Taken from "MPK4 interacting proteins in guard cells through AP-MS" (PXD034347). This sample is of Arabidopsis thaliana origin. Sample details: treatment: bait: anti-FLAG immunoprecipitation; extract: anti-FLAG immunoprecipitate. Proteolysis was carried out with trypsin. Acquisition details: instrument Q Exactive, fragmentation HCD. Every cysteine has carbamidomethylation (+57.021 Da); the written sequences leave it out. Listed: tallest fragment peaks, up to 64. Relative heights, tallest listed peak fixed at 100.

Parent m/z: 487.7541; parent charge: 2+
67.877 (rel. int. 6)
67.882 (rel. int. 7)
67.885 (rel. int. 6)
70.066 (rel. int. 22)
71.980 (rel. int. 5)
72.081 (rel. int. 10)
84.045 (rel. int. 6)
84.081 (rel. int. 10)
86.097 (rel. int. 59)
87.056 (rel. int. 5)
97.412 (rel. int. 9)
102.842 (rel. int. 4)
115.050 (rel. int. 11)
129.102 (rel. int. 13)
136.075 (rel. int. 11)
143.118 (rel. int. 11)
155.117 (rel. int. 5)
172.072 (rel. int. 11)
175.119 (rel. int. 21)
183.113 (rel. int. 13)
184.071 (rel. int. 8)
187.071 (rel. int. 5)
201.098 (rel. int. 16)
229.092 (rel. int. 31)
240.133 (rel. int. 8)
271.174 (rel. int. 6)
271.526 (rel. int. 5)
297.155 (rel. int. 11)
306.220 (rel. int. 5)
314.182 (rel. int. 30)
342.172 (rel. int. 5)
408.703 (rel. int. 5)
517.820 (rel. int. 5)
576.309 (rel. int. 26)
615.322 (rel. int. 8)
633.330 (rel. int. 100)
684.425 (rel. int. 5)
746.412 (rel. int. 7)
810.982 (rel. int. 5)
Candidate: NNINIGSSR (prob. 0.85); or other (prob. 0.15)
Theoretical neutral mass: 973.4941 Da
Error: -0.5 ppm
Cleavages seen: 3 of 8
Order not fixed by the main ion series: N4-S8
Interpreted peaks:
67.877 (rel. int. 6) "?"
67.882 (rel. int. 7) "?"
67.885 (rel. int. 6) "?"
70.066 (rel. int. 22) "?"
71.980 (rel. int. 5) "?"
72.081 (rel. int. 10) "?"
84.045 (rel. int. 6) "?"
84.081 (rel. int. 10) "?"
86.097 (rel. int. 59) "Imm-L/I"
87.056 (rel. int. 5) "a_1"
97.412 (rel. int. 9) "?"
102.842 (rel. int. 4) "?"
115.050 (rel. int. 11) "?"
129.102 (rel. int. 13) "?"
136.075 (rel. int. 11) "?"
143.118 (rel. int. 11) "?"
155.117 (rel. int. 5) "?"
172.072 (rel. int. 11) "?"
175.119 (rel. int. 21) "y_1"
183.113 (rel. int. 13) "?"
184.071 (rel. int. 8) "?"
187.071 (rel. int. 5) "?"
201.098 (rel. int. 16) "a_2"
229.092 (rel. int. 31) "b_2"
240.133 (rel. int. 8) "?"
271.174 (rel. int. 6) "?"
271.526 (rel. int. 5) "?"
297.155 (rel. int. 11) "?"
306.220 (rel. int. 5) "?"
314.182 (rel. int. 30) "a_3"
342.172 (rel. int. 5) "b_3"
408.703 (rel. int. 5) "?"
517.820 (rel. int. 5) "?"
576.309 (rel. int. 26) "?"
615.322 (rel. int. 8) "y_6-H2O"
633.330 (rel. int. 100) "y_6"
684.425 (rel. int. 5) "?"
746.412 (rel. int. 7) "y_7"
810.982 (rel. int. 5) "?"